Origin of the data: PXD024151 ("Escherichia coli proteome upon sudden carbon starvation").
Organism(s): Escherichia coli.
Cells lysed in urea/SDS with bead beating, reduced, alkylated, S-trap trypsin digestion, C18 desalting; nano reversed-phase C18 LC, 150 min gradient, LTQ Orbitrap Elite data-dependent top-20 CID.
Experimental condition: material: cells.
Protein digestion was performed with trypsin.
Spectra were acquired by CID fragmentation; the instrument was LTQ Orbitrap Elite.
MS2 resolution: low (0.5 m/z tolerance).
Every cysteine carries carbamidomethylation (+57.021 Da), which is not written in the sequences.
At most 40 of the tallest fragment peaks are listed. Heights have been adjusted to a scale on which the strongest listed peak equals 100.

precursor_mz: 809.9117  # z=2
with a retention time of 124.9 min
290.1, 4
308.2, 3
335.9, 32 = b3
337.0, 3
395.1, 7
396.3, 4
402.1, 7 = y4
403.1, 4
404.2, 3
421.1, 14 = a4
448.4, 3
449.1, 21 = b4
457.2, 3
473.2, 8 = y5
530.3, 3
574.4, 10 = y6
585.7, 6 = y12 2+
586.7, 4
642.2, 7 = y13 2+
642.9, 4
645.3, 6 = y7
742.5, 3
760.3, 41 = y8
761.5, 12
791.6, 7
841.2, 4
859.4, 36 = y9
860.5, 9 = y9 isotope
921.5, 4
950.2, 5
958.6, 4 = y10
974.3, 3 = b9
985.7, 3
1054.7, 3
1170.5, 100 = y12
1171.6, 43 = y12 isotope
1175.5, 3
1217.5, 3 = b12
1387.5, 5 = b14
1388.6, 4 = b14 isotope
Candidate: GDYLPDVVDATAGLGR, probability 0.99
Theoretical neutral mass: 1617.7999 Da
Error: +5.6 ppm
Explained intensity: 80%
Bond coverage: 10 of 15
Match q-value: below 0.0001
From protein: Ribosomal RNA small subunit methyltransferase J (rsmJ, P68568)
Position in protein: 86-101
Organism: Escherichia coli
Stretches of unproven order: G1-Y3, P5-D6, G13-L14, G15-R16